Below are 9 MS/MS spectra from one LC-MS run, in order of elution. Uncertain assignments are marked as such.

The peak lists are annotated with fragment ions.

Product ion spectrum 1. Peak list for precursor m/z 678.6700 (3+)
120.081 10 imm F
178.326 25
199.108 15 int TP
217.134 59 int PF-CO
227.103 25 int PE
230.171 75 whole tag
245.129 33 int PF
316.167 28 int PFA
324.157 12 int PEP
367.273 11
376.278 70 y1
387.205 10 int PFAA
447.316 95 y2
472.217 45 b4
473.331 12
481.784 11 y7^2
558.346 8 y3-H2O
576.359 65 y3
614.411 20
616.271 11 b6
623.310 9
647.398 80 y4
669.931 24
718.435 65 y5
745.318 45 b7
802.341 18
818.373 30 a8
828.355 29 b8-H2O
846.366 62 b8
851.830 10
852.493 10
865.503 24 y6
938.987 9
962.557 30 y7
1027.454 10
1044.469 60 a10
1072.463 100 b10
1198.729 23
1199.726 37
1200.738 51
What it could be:
1. READGSETPEPFAAEAK(tmt) (0.99)
Precursor mass error: -1.1 ppm | Protein match: Staphylococcal nuclease domain-containing protein 1 (SND1, Q7KZF4) | Position in protein: 233-249 | Protein's organism: Homo sapiens | Order not shown by the fragments: R1-D4, G5-S6, P9-E10

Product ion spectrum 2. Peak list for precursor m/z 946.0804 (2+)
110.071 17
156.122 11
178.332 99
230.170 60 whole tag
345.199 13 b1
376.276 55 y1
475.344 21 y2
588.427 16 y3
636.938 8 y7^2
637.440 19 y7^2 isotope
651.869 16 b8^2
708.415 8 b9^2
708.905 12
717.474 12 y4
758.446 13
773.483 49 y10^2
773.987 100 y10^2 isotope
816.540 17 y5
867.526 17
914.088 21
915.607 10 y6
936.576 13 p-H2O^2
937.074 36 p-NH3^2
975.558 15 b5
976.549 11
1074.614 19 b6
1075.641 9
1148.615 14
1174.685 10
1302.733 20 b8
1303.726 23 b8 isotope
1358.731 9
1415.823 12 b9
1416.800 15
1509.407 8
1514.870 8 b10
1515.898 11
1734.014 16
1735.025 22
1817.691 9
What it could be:
1. (tmt)-DSGEK(tmt)VVEIVK(tmt) at M+1 (0.99)
Protein match: U4/U6.U5 tri-snRNP-associated protein 1 (SART1, O43290) | Position in protein: 520-530 | Protein's organism: Homo sapiens | Order not shown by the fragments: S2-E4

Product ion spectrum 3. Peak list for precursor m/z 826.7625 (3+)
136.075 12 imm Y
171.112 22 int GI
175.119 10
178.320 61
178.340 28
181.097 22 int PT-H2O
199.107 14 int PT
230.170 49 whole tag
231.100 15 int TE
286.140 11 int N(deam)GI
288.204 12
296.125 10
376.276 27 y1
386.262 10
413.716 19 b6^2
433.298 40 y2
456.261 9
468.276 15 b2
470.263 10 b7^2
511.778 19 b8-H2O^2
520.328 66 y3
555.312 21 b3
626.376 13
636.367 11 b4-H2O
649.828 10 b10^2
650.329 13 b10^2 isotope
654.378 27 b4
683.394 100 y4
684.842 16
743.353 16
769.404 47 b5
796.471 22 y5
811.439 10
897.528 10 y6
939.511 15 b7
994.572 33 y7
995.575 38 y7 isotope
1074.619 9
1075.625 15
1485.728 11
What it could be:
1. (tmt)-THSVN(deam)GITEEADPTIYSGK(tmt) (0.99)
Precursor mass error: -1.4 ppm | Protein match: Cold shock domain-containing protein E1 (CSDE1, O75534) | Position in protein: 582-600 | Protein's organism: Homo sapiens | Order not shown by the fragments: T1-H2, T8-E10, A11-D12

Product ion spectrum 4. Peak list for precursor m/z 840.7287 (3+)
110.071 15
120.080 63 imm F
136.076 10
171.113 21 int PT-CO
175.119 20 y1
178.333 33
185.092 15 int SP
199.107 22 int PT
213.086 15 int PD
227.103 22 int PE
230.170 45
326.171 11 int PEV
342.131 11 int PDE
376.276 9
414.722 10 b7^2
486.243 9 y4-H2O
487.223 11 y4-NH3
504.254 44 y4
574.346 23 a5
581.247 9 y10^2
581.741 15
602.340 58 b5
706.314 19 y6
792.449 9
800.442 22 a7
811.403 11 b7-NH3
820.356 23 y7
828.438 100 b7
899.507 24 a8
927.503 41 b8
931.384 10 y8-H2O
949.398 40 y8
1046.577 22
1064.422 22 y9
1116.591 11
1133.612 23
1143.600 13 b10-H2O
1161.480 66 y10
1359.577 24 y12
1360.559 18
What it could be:
1. RNALFPEVFSPTPDENSDQNSR (0.99)
Precursor mass error: -1.4 ppm | Protein match: Mitotic interactor and substrate of PLK1 (MISP, Q8IVT2) | Position in protein: 566-587 | Protein's organism: Homo sapiens | Order not shown by the fragments: R1-F5, P6-E7, F9-S10, P11-T12, S17-D18, Q19-S21

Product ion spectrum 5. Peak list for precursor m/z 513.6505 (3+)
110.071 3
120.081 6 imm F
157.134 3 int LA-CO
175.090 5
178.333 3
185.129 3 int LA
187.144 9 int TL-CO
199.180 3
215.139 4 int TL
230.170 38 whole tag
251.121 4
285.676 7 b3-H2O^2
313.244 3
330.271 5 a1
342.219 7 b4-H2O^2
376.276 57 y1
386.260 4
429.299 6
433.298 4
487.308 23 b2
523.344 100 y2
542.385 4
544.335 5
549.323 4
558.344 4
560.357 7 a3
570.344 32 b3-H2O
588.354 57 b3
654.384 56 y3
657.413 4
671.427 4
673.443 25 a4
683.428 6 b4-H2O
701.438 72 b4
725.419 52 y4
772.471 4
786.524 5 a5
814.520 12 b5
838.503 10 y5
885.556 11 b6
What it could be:
1. K(tmt)ETLLAMFK(tmt) (0.95)
Precursor mass error: -0.7 ppm | Protein match: Threonine--tRNA ligase 1, cytoplasmic (TARS1, P26639) | Position in protein: 223-231 | Protein's organism: Homo sapiens | Order not shown by the fragments: K1-E2

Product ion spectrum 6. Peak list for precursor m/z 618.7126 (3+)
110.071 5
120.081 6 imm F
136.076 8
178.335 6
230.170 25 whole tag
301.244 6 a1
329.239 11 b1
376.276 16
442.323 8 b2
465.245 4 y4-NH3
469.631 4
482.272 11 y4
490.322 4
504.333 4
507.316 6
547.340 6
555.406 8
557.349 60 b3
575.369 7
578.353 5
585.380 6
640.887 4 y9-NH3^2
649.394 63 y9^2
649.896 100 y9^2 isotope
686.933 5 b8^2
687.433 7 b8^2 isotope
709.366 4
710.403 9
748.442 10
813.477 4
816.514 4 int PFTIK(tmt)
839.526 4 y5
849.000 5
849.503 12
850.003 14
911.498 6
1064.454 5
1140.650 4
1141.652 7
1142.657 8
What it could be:
1. (tmt)-VLDPFTIK(tmt)PLD(-h2o)R (0.35)
2. another sequence or form (0.65)

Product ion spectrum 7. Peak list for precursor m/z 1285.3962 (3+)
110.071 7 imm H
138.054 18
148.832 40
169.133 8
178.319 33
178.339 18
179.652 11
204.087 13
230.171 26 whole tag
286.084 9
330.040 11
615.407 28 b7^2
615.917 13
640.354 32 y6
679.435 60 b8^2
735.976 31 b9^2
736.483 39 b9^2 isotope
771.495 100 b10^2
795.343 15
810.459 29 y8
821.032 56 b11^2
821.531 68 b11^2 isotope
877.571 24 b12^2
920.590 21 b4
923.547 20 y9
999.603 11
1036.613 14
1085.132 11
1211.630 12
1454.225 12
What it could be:
1. (tmt)-SVFK(tmt)PIVQIAVIENSESLDC(cam)QLLAVTHAGVR at M+2 (0.80)
2. (tmt)-SVFK(tmt)PIVQIAVIEN(deam)SESLDC(cam)QLLAVTHAGVR at M+1 (0.10)
Either deamidation, or the instrument picked a heavier isotope.
Protein match: Nuclear pore complex protein Nup155 (NUP155, O75694) | Position in protein: 337-367 | Protein's organism: Homo sapiens

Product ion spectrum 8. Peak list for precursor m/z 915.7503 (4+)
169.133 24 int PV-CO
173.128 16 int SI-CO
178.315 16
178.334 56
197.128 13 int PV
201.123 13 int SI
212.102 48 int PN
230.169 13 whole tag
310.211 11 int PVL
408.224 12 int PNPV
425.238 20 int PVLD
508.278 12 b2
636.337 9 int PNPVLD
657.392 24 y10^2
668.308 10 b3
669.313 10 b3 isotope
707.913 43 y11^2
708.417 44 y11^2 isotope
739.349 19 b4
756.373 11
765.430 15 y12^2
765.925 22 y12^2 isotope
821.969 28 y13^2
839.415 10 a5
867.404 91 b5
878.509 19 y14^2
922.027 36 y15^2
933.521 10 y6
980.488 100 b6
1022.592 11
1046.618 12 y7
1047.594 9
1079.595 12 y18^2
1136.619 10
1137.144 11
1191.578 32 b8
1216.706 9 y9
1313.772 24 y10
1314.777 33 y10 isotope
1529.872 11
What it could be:
1. (tmt)-FMC(cam)AQLPNPVLDSISIIDTPGILSGEK(tmt)QR at M+2 (0.99)
Protein match: EH domain-containing protein 1 (EHD1, Q9H4M9) | Position in protein: 136-164 | Protein's organism: Homo sapiens | Order not shown by the fragments: F1-M2, P7-N8, P9-L11, D12-I14, G21-I22, S24-R29

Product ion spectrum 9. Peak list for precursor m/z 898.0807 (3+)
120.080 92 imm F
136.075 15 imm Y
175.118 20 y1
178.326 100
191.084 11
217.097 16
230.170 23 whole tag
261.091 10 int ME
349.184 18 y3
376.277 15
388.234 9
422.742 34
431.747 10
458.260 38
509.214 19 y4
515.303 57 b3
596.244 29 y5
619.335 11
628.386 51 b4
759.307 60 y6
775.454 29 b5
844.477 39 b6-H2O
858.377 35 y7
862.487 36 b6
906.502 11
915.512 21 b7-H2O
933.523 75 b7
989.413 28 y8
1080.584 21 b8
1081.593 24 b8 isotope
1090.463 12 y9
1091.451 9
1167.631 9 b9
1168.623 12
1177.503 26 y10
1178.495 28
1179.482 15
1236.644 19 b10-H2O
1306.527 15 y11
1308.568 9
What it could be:
1. (tmt)-GLDIFSAFSSMESTMVYSC(cam)SSR at M+1 (0.99)
Protein match: Myopalladin (MYPN, Q86TC9) | Position in protein: 1291-1312 | Protein's organism: Homo sapiens | Order not shown by the fragments: G1-D3, S10-M11

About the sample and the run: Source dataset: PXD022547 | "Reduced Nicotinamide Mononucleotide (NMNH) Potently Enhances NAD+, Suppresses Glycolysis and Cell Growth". The sample was obtained from Homo sapiens. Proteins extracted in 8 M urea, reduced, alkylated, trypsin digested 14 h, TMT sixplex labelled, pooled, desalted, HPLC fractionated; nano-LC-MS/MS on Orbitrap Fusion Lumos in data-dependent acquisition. Conditions of this sample: material: cultured cells. Digestion of the proteins employed trypsin. Spectra from Orbitrap Fusion Lumos, fragmentation method HCD.